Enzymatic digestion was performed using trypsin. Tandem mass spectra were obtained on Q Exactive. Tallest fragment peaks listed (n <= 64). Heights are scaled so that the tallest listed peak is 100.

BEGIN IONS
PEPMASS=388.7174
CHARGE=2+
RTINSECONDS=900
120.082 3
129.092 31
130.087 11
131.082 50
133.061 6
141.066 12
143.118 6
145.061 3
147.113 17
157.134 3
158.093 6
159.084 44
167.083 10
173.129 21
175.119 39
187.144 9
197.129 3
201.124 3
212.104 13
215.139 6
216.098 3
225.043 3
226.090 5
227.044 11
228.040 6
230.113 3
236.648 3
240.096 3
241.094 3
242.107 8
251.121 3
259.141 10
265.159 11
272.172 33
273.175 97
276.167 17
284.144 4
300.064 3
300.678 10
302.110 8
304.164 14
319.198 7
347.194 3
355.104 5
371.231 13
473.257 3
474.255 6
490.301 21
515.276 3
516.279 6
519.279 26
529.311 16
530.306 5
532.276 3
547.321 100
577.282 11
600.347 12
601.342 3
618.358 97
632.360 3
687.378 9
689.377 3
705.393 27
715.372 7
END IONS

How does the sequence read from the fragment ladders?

Precursor at m/z 388.7174 and 2+, hence neutral mass 775.420 Da.

y fragments, read from the C-terminus, starting with one water and one proton (19.018):
y1 175.119: +156.101 = R
y2 276.167: +101.048 = T
y4 490.301: +214.134 = possibly L/I + T (order not shown)
y5 547.321: +57.020 = G
y6 618.358: +71.037 = A
y7 705.393: +87.035 = S
From: last y ion; to: whole peptide (MH+); difference: 71.03 = A

Partial sequence: ASAG{214.134}TR.

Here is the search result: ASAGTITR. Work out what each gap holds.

The gap of 214.134 is TI, calculated 214.132.
Total: 775.419 Da calculated, 775.420 Da from the precursor.

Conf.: confident, 99%
Explained peaks:
y1	175.119
y2	276.167
y4	490.301
y5	547.321
y6	618.358
y7	705.393
b3	230.113
y1-NH3	158.093
y2-NH3	259.141
y4-H2O 2+	236.648
y5-H2O	529.311
y5-H2O 2+	265.159
y6-H2O	600.347
y6-NH3	601.342
y6-H2O 2+	300.678
y7-H2O	687.378
b2-H2O	141.066
b3-H2O	212.104
a2	131.082
internal TI-CO	187.144
internal TI-H2O	197.129
internal TI	215.139
internal SAG	216.098